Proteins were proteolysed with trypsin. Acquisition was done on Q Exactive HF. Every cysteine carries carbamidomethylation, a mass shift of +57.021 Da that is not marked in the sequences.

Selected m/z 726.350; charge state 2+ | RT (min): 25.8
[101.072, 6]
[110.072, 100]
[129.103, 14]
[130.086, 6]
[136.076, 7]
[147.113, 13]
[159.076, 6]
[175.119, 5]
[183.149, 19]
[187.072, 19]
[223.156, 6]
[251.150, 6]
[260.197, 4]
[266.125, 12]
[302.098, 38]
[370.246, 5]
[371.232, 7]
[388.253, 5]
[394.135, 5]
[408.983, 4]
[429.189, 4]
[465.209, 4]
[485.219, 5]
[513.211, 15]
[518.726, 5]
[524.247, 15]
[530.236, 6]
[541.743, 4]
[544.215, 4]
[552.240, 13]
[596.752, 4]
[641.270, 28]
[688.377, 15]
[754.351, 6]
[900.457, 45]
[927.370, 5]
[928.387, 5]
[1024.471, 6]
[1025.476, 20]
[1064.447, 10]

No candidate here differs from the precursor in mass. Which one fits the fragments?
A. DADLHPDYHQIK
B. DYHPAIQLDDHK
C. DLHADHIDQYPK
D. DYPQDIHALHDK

A, that is, DADLHPDYHQIK. The b and y ions that match come to 10 for A, 2 for B, 3 for C and 1 for D.

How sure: 0.99
Assignments:
m/z 101.072: imm. Q
m/z 110.072: imm. H
m/z 129.103: y(1)-H2O+
m/z 130.086: y(1)-NH3+
m/z 136.076: imm. Y
m/z 147.113: y(1)+
m/z 159.076: a(2)+
m/z 187.072: b(2)+
m/z 223.156: internal LH-CO
m/z 251.150: internal LH
m/z 260.197: y(2)+
m/z 266.125: internal HQ
m/z 302.098: b(3)+
m/z 370.246: y(3)-H2O+
m/z 371.232: y(3)-NH3+
m/z 388.253: y(3)+
m/z 429.189: internal YHQ
m/z 513.211: internal HPDY
m/z 524.247: a(5)+
m/z 544.215: internal DYHQ
m/z 552.240: b(5)+
m/z 596.752: b(10)++
m/z 641.270: internal PDYHQ
m/z 688.377: y(5)+
m/z 754.351: internal PDYHQI
m/z 900.457: y(7)+
m/z 1064.447: b(9)+